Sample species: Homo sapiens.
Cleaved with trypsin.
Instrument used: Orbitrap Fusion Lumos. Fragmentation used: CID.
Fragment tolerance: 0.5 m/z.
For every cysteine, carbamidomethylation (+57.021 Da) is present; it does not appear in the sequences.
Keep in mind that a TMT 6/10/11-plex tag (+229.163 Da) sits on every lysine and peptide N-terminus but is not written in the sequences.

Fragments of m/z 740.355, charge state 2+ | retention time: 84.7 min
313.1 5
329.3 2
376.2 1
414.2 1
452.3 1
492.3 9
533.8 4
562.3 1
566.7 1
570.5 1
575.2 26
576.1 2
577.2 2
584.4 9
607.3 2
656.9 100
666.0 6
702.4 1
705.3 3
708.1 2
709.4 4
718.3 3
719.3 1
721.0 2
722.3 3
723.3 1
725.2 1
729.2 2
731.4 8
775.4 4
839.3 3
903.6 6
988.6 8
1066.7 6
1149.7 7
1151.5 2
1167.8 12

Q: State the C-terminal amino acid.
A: M (methionine).

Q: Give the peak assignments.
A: 313.1 = y2+ +YM; 414.2 = y3+ +T; 577.2 = y4+ +Y; 705.3 = y5+ +Q; 988.6 = y8+ +PGE; 492.3 = b2+ +VY; 775.4 = b5+ +PGE; 903.6 = b6+ +Q; 1066.7 = b7+ +Y; 1167.8 = b8+ +T; 1149.7 = b8-H2O+; 731.4 = parent-H2O++

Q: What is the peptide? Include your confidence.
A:
  VYPGEQYTYM - 0.99

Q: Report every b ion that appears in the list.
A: b2, b5, b6, b7 and b8.

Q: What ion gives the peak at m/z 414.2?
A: Ion: y3+. m/z: 414.2. Corresponds to the last 3 residues (TYM), charge 1+.

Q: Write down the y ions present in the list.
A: y2, y3, y4, y5 and y8.